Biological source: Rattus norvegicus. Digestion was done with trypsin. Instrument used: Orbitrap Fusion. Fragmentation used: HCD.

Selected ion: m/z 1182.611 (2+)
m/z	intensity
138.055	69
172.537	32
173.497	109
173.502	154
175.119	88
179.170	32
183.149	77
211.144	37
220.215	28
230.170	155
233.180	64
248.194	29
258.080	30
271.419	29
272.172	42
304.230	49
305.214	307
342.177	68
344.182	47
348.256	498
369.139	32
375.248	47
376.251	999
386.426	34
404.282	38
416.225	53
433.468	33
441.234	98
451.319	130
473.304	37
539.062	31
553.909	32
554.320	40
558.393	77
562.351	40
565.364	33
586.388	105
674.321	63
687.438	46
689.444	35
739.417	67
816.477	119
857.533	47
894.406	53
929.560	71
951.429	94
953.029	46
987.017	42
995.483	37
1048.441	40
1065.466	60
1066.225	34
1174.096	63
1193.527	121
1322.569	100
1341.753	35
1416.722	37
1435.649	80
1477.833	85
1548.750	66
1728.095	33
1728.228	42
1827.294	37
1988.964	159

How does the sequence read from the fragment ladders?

The precursor m/z of 1182.611 at charge 2+ translates to a neutral mass of 2363.207 Da.

y series (read from the C-terminus; start 19.018, water plus a proton):
y1 175.119: +156.101 = R
y 416.225: +241.106 = a gap, left open
y 674.321: +258.096 = a mass that would fit E + E
y 894.406: +220.085 = a gap consistent with G + Y
y 951.429: +57.023 = G
y 1065.466: +114.037 = N
y 1193.527: +128.061 = Q
y 1322.569: +129.042 = E
y 1435.649: +113.080 = L/I
y 1548.750: +113.101 = L/I
y 1988.964: +440.214 = a gap, left open
Taking the last y ion from MH+ leaves 375.25 = A with the terminal +304.21

Take a proton (1.007) as the start and read the b series from the N-terminus:
b1 376.251: +375.244 = A with the terminal +304.21
b2 473.304: +97.053 = P
b3 586.388: +113.084 = L/I
b4 687.438: +101.050 = T
b5 816.477: +129.039 = E
b6 929.560: +113.083 = L/I

Together the steps give [TMTpro]-APLTELLEQNG[220.085 Da][258.096 Da][241.106 Da]R, with each open stretch written as its mass. Read L as L or I.

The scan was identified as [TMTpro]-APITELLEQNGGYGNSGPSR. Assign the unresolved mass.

Gap 220.085 -> GY (220.085)
Gap 258.096 -> GNS (258.096)
Gap 241.106 -> GPS (241.106)
Peptide mass: 2363.204 Da (calculated).

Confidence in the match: 0.99
Fragment annotation: {"175.119": "y1", "183.149": "int PI-28", "211.144": "int PI", "305.214": "tag ion", "342.177": "y3-17", "344.182": "int ITE", "348.256": "a1", "376.251": "b1", "416.225": "y4", "441.234": "int PITE", "473.304": "b2", "554.320": "int PITEL", "558.393": "a3", "586.388": "b3", "674.321": "y7", "687.438": "b4", "816.477": "b5", "894.406": "y9", "929.560": "b6", "951.429": "y10", "1048.441": "y11-17", "1065.466": "y11", "1174.096": "parent-17^2+", "1193.527": "y12", "1322.569": "y13", "1435.649": "y14", "1548.750": "y15", "1988.964": "y19"}